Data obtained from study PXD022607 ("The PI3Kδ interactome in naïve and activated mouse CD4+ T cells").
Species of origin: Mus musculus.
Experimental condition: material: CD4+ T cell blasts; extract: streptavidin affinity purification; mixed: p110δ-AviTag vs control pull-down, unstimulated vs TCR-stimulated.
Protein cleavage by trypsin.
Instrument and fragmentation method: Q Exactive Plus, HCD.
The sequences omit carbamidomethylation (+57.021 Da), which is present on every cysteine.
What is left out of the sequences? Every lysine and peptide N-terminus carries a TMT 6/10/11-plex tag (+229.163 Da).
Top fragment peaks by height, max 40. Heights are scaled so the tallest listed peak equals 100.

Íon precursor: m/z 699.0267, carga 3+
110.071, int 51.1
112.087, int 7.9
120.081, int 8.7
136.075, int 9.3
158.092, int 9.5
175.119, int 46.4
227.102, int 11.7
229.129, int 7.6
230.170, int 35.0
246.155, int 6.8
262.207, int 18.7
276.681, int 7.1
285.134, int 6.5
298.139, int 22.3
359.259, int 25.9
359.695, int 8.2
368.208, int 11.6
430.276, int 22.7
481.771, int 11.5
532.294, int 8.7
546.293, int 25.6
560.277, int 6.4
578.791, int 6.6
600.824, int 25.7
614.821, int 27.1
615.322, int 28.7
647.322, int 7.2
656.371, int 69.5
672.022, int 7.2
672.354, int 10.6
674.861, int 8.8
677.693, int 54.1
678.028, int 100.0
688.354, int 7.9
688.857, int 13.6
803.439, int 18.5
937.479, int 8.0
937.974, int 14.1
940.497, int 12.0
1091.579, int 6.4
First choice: M[Oxidation]RHEVQEHFPEALAR
Estimated probability: 90%
Mods: oxidation on M1
Share of listed intensity explained: 60%
Backbone bonds with an ion: 6 of 14
Peaks accounted for:
mz,ion
175.119,y(1)
246.155,y(2)
430.276,y(4)
656.371,y(6)
803.439,y(7)
940.497,y(8)
158.092,y(1)-NH3
229.129,y(2)-NH3
1091.579,b(7)-CH4SO
677.693,precursor-CH4SO+++
298.139,int PEA
110.071,H immonium
112.087,R-NH3 immonium
120.081,F immonium
230.170,cleaved tag
678.028,precursor-CH4SO+++ isotope